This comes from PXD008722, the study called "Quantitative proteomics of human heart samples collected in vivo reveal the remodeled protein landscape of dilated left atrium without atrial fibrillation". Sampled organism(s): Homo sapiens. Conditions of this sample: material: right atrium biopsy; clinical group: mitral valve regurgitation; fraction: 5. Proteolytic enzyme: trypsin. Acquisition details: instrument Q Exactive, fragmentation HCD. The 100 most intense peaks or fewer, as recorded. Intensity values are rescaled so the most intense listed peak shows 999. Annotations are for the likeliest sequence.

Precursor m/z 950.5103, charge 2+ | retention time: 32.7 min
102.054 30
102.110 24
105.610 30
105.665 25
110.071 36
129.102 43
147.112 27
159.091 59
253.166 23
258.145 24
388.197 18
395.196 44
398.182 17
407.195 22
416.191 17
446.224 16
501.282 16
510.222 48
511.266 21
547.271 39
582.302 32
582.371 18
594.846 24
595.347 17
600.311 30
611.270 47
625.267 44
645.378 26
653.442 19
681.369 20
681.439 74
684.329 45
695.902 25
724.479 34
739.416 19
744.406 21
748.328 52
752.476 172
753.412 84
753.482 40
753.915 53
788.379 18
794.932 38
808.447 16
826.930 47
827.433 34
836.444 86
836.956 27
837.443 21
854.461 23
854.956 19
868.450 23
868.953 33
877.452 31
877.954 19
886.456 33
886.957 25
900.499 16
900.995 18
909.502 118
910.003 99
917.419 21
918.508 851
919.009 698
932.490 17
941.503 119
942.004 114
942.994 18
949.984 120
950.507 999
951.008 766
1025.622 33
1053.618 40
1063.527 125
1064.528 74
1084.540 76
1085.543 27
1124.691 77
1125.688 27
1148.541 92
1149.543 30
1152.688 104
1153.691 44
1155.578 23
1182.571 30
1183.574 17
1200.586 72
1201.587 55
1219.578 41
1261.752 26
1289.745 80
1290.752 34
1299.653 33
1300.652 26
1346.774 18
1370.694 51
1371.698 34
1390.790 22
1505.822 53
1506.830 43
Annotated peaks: {"147.112": "y1", "395.196": "y3", "510.222": "y4", "611.270": "y5", "748.328": "y6", "1148.541": "y10", "1219.578": "y11", "582.371": "b5", "681.439": "b6", "752.476": "b7", "1053.618": "b10", "1152.688": "b11", "1289.745": "b12", "645.378": "b12(2+)", "1390.790": "b13", "695.902": "b13(2+)", "1505.822": "b14", "753.412": "b14(2+)", "826.930": "b15(2+)", "877.452": "b16(2+)", "129.102": "y1-H2O", "446.224": "y4-CH4SO", "547.271": "y5-CH4SO", "684.329": "y6-CH4SO", "1084.540": "y10-CH4SO", "1155.578": "y11-CH4SO", "253.166": "b2-NH3", "744.406": "b14-H2O(2+)", "868.450": "b16-H2O(2+)", "653.442": "a6", "724.479": "a7", "1025.622": "a10", "1124.691": "a11", "1261.752": "a12", "918.508": "precursor-CH4SO(2+)", "941.503": "precursor-H2O(2+)", "950.507": "precursor(2+)", "110.071": "imm. H", "753.482": "b7 13C", "753.915": "b14(2+) 13C", "827.433": "b15(2+) 13C", "868.953": "b16-H2O(2+) 13C", "877.954": "b16(2+) 13C", "919.009": "precursor-CH4SO(2+) 13C", "942.004": "precursor-H2O(2+) 13C", "951.008": "precursor(2+) 13C", "1085.543": "y10-CH4SO 13C", "1125.688": "a11 13C", "1149.543": "y10 13C", "1153.691": "b11 13C", "1290.752": "b12 13C", "1506.830": "b14 13C"}
Possible sequences:
1. IRVNVVAPGFVHTDM[Oxidation]TK [99%]
PTMs: oxidation on M15
Monoisotopic mass: 1899.0037 Da
Error: +1.3 ppm
Matched intensity: 76%
Cleavages seen: 10 of 16
Protein match: 3-oxoacyl-[acyl-carrier-protein] reductase (CBR4, Q8N4T8)
Protein positions: 171-187